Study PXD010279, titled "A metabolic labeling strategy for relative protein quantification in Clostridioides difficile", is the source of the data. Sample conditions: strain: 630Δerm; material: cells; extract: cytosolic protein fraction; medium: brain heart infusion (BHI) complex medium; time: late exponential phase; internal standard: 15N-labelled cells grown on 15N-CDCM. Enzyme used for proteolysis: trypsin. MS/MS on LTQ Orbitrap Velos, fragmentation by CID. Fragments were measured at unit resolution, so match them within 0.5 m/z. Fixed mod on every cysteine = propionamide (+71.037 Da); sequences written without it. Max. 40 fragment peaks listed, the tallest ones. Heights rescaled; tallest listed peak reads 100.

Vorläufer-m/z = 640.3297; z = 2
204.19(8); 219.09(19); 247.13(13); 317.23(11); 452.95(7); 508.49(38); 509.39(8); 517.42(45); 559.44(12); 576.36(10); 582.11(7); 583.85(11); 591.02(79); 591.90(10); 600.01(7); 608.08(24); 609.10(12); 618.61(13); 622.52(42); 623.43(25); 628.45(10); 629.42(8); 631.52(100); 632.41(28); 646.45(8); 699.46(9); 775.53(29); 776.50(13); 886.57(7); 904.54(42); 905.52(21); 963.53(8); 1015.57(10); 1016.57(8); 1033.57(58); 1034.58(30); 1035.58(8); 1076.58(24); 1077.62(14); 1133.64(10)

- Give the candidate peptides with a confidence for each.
  VFEEESNKLGK, near certain, 99%

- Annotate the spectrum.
  y2 = 204.19; a2 = 219.09; b2 = 247.13; y3 = 317.23; y8++ = 452.95; y9-H2O++ = 508.49; y9++ = 517.42; y5 = 559.44; y10-H2O++ = 582.11; y10++ = 591.02; y6-H2O = 628.45; p-H2O++ = 631.52; y6 = 646.45; y7 = 775.53; y7 isotope = 776.50; y8-H2O = 886.57; y8 = 904.54; y8 isotope = 905.52; b8 = 963.53; y9-H2O = 1015.57; y9 = 1033.57; y9 isotope = 1034.58; b9 = 1076.58; b9 isotope = 1077.62; b10 = 1133.64

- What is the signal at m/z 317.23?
  It is y3 at m/z 317.23: the last 3 residues (LGK), charge 1+.

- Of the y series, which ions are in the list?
  y2, y3, y5, y6, y7, y8, y9 and y10.